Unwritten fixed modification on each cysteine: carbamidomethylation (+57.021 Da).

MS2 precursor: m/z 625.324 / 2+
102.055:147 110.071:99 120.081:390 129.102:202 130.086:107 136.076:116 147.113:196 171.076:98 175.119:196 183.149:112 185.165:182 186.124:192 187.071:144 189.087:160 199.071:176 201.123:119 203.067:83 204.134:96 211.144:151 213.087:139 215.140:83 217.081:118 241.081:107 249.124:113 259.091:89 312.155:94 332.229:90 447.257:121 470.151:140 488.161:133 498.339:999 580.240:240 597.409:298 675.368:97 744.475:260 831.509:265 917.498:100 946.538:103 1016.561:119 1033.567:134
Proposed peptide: ESSDSFVPLLR 0.99
Chemical formula: C55H88N14O19
Calculated monoisotopic mass: 1248.6350 Da
Matched intensity: 55%
Bond coverage: 7 of 10
Organism: Homo sapiens
Peak labels:
102.055 147 a1
110.071 99 none
120.081 390 immonium F
129.102 202 none
130.086 107 none
136.076 116 none
147.113 196 none
171.076 98 none
175.119 196 y1
183.149 112 internal-PL-CO
185.165 182 none
186.124 192 none
187.071 144 none
189.087 160 a2
199.071 176 b2-H2O
201.123 119 none
203.067 83 internal-SD
204.134 96 none
211.144 151 internal-PL
213.087 139 none
215.140 83 none
217.081 118 b2
241.081 107 none
249.124 113 none
259.091 89 none
312.155 94 none
332.229 90 none
447.257 121 none
470.151 140 none
488.161 133 b5-H2O
498.339 999 y4
580.240 240 none
597.409 298 y5
675.368 97 none
744.475 260 y6
831.509 265 y7
917.498 100 none
946.538 103 y8
1016.561 119 none
1033.567 134 y9

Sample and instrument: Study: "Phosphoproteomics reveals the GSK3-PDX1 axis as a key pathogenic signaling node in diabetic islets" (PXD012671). The study's record names Homo sapiens and Mus musculus. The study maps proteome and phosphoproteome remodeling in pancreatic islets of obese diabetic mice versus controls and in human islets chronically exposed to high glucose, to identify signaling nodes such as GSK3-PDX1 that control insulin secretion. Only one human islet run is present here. Recorded for this sample: material: pancreatic islets. Enzyme used for proteolysis: trypsin. Recorded with HCD fragmentation (instrument: Q Exactive).